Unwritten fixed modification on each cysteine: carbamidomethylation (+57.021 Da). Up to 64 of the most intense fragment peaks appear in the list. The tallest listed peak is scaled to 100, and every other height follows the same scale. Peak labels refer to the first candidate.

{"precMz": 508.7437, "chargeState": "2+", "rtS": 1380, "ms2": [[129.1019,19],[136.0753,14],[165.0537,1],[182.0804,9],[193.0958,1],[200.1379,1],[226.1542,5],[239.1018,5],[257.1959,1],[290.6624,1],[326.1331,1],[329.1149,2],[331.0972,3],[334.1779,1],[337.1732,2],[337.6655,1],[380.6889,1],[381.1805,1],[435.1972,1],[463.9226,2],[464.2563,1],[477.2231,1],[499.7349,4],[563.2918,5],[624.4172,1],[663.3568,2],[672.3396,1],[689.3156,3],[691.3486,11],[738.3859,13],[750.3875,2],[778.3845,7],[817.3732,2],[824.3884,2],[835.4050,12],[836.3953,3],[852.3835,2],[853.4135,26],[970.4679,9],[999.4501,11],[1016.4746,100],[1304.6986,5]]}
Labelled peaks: y(1) +Y = 182.0804 | y(2) +G = 239.1018 | y(3) +S = 326.1331 | y(6) +RKQ = 738.3859 | y(7) +D = 853.4135 | b(3) +YDR = 435.1972 | b(4) +K = 563.2918 | b(5) +Q = 691.3486 | b(6) +S = 778.3845 | b(7) +G = 835.4050 | b(5)-18^2 = 337.1732 | b(5)-17^2 = 337.6655 | b(6)-18^2 = 380.6889 | b(6)-17^2 = 381.1805 | a(5) = 663.3568 | a(6) = 750.3875 | p-18^2 = 499.7349 | p = 1016.4746 | immonium Y = 136.0753
Call: YDRKQSGY (confidence 99%)
Formula: C44H65N13O15
Error: +0.5 ppm
Matched intensity: 73%
Bonds covered: 7 of 7
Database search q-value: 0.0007
Order not fixed by the main ion series: none

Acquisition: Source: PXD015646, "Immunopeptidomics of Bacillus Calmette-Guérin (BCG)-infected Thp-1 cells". Sample details: organism: Homo sapiens infected with Mycobacterium bovis BCG; strain: THP-1; material: macrophage-like cells (PMA-differentiated); treatment: infection with BCG-GFP; extract: HLA class I-bound peptides (W6/32 immunoprecipitation); fraction: pooled odd HPLC fractions. Protease digestion: not performed. Which instrument? Orbitrap Fusion Lumos.